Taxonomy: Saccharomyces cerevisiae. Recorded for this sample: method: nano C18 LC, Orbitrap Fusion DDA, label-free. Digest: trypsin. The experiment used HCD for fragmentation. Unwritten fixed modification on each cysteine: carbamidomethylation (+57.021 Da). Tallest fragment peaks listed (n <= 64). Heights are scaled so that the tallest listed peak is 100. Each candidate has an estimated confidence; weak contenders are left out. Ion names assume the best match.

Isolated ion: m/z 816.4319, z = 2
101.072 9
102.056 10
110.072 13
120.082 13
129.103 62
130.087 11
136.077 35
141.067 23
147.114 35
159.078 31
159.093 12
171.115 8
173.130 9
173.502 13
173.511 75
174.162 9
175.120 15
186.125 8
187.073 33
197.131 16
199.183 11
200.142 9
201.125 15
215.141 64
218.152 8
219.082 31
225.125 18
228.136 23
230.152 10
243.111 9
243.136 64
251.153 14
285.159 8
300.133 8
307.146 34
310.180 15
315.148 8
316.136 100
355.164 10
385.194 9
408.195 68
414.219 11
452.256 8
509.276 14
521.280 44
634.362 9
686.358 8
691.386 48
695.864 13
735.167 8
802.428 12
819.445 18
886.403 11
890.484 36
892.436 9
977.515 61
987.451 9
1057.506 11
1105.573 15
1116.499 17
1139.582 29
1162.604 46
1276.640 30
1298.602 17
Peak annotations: y1 +K 147.114, y2 +C 307.146, y3 +T 408.195, y4 +I 521.280, y5 +L 634.362, y6 +G 691.386, y7 +Q 819.445, y8 +A 890.484, y9 +S 977.515, y10 +Q 1105.573, y11 +G 1162.604, y12 +N 1276.640, b2 +EL 243.136, y1-H2O 129.103, y1-NH3 130.087, y7-NH3 802.428, y13-H2O²⁺ 686.358, b2-H2O 225.125, b4-H2O 452.256, b5-H2O 509.276, a1 102.056, a2 215.141, internal SA-H2O 141.067, internal SA 159.078, internal GL 171.115, internal LN-CO 200.142, internal LN 228.136, internal LNG 285.159, internal NGQ 300.133, imm(Q) 101.072
Ranked matches:
* ELLNGQSAQGLITCK (confidence 99%)
Modified residues: only the fixed ones
Precursor error: +8.8 ppm
Matched intensity: 57%
Bonds covered: 13 of 14
Source protein: Glycerol-3-phosphate dehydrogenase [NAD(+)] 1 (GPD1, Q00055)
Residues: 331-345
Residues whose order the peaks leave open: E1-L2